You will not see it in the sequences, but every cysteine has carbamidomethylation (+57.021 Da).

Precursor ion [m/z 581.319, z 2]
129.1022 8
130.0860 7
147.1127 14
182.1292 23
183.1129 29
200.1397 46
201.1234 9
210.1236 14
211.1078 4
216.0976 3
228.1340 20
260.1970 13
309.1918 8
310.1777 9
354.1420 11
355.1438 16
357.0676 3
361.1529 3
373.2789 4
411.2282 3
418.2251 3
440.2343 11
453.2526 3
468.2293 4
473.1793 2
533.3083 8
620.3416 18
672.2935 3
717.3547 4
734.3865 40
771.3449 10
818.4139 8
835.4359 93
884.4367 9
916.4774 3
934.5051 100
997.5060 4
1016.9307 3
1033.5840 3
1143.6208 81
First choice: QVVTNSCLLK
Match confidence: secure
Molecular formula: C49H88N14O16S; Calculated mass: 1160.6223 Da; Backbone bonds with an ion: 9 of 9; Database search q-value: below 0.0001; Precursor neutral mass: 1160.623 Da; Stretches of unproven order: none
Fragment ions: 129.1022 y1-H2O, 130.0860 y1-NH3, 147.1127 y1, 183.1129 int. VT-H2O, 200.1397 a2, 201.1234 int. VT, 210.1236 b2-H2O, 211.1078 b2-NH3, 216.0976 int. TN, 228.1340 b2, 260.1970 y2, 309.1918 b3-H2O, 310.1777 b3-NH3, 361.1529 int. SCL, 373.2789 y3, 411.2282 b4-NH3, 418.2251 y7++, 533.3083 y4, 620.3416 y5, 717.3547 y6-NH3, 734.3865 y6, 771.3449 b7-H2O, 818.4139 y7-NH3, 835.4359 y7, 884.4367 b8-H2O, 916.4774 y8-H2O, 934.5051 y8, 997.5060 b9-H2O, 1033.5840 y9

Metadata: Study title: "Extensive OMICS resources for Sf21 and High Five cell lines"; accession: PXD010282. Species in the dataset: Spodoptera frugiperda and Trichoplusia ni. The sample: strain: High Five; material: cells; extract: tryptic peptides, high pH reversed-phase prefractionated; method: MaxQuant Andromeda peak list, HCD FTMS. The peptides come from proteins digested with trypsin. Fragments with a clear isotope pattern were recalculated as singly charged ions.